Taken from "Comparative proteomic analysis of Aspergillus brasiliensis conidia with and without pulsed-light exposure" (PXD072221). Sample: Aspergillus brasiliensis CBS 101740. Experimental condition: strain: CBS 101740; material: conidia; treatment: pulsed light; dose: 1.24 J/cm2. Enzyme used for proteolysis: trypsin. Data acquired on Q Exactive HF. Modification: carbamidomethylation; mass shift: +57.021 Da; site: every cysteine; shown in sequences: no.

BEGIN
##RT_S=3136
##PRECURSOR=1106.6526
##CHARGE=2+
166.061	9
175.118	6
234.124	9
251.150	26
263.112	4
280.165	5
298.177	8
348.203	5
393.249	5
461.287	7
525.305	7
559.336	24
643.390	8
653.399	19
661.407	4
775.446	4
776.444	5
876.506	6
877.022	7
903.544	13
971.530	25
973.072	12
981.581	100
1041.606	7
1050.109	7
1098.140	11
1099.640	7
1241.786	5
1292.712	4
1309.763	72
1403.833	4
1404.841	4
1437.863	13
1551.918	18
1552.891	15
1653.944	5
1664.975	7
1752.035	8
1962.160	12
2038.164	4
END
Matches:
  IHPLSINKPLKPLSDWVVR, probability 99%
Molecular formula: C104H170N28O25 | Monoisotopic mass: 2211.2892 Da | Intensity explained: 89% | Protein match: Phosphatidylserine decarboxylase (ASPBRDRAFT_49221, A0A1L9U396) | Order taken from the database: P9-L10, P12-D15, W16-V18
Labelled peaks: y1 175.118, b2 251.150, internal PLS-18 280.165, internal PLS 298.177, b3 348.203, b4 461.287, internal PLSIN 525.305, y4 559.336, b6-18 643.390, internal PLSINK 653.399, b6 661.407, b7 775.446, y13^2 776.444, y15^2 876.506, b8 903.544, y8 971.530, y17-17^2 973.072, y17^2 981.581, y18-17^2 1041.606, y18^2 1050.109, precursor-17^2 1098.140, y9 1099.640, b11 1241.786, y11-17 1292.712, y11 1309.763, y12 1437.863, y13 1551.918, b15 1653.944, y14 1664.975, y15 1752.035, y17 1962.160, b18 2038.164